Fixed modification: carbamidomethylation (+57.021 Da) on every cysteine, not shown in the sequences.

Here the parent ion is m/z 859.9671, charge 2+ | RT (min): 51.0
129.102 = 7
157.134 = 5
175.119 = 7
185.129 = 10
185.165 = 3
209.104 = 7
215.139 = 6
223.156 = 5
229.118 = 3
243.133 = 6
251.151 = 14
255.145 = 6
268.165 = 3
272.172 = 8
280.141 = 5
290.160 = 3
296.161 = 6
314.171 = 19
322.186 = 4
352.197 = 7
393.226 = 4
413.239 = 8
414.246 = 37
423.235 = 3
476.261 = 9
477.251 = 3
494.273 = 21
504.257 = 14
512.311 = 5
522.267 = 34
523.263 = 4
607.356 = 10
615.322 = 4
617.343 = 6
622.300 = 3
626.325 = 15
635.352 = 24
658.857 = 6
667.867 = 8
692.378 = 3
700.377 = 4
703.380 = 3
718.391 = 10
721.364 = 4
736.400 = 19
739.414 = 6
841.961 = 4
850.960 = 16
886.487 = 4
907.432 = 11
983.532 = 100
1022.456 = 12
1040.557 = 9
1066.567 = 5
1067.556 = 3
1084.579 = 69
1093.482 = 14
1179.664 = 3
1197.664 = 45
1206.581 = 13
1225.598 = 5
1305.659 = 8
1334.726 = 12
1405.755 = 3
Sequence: ELAAHLTPFLPDAAPR
ID confidence: 99%
PTMs: none
Formula: C79H123N21O22
Precursor error: +2.6 ppm
Intensity explained: 81%
Backbone bonds with an ion: 12 of 15
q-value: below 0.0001
Source protein: methionine--tRNA ligase (metG, Q0RS10)
Position in protein: 462-477
Assigned peaks: LA-CO internal at 157.13, y1 at 175.12, LA internal at 185.13, AH internal at 209.10, a2 at 215.14, HL-CO internal at 223.16, b2 at 243.13, HL internal at 251.15, y2-NH3 at 255.15, y2 at 272.17, AAH internal at 280.14, b3-H2O at 296.16, b3 at 314.17, AHL internal at 322.19, HLT internal at 352.20, LAAH internal at 393.23, y4 at 414.25, AHLT internal at 423.24, a5 at 494.27, b5-H2O at 504.26, b5 at 522.27, a6 at 607.36, b6-H2O at 617.34, y6 at 626.33, b6 at 635.35, y12-H2O++ at 658.86, y12++ at 667.87, y13++ at 703.38, b7-H2O at 718.39, b7 at 736.40, y7 at 739.41, precursor-H2O++ at 850.96, y8 at 886.49, y9 at 983.53, y10-H2O at 1066.57, y10-NH3 at 1067.56, y10 at 1084.58, y11-H2O at 1179.66, y11 at 1197.66, y12 at 1334.73, y13 at 1405.76

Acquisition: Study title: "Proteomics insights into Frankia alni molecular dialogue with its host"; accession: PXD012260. Sample from Frankia alni ACN14a. Conditions of this sample: strain: ACN14a. For digestion, trypsin was used. Acquisition was done on Q Exactive.